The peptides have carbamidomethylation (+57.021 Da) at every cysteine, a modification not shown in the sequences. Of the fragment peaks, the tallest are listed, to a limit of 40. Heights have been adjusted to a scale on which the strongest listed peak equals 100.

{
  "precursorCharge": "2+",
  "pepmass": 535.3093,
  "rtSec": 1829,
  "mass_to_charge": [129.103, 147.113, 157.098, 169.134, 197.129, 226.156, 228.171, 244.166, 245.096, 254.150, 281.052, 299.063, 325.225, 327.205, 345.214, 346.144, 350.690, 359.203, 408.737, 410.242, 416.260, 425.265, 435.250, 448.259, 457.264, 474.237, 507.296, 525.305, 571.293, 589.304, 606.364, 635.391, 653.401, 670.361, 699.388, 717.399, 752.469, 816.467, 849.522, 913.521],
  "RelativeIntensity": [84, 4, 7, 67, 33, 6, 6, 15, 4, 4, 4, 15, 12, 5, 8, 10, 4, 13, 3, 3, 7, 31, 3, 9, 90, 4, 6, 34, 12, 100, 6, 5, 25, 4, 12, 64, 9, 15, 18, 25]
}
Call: GVPVKPM(ox)TPK 0.99
Modified residues: oxidation on M7
Elemental formula: C48H84N12O13S
Error: +3.6 ppm
Matched intensity: 94%
Precursor neutral mass: 1068.604 Da
Order taken from the database: G1-V2, P6-M7
Assignments: y5 (589.30), y8 2+ (457.26), a2 (129.10), int. VP-CO (169.13), y6 (717.40), y5-CH4SO (525.31), int. VP (197.13), y8-CH4SO 2+ (425.27), y8 (913.52), y6-CH4SO (653.40), y8-CH4SO (849.52), y7 (816.47), y2 (244.17), y6 2+ (359.20), y5-H2O (571.29), int. PVK (325.23), y6-H2O (699.39), int. PM(ox)T (346.14), y8-H2O 2+ (448.26), y7-CH4SO (752.47), y3 (345.21), b2 (157.10), a3 (226.16), int. VK (228.17), y3-H2O (327.21), b3 (254.15), y4-H2O (474.24), int. PVKPM(ox)T (670.36), y1 (147.11), int. PM(ox) (245.10), y6-NH3 2+ (350.69), y7 2+ (408.74)

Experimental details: Source species: Homo sapiens. Acquired with HCD fragmentation.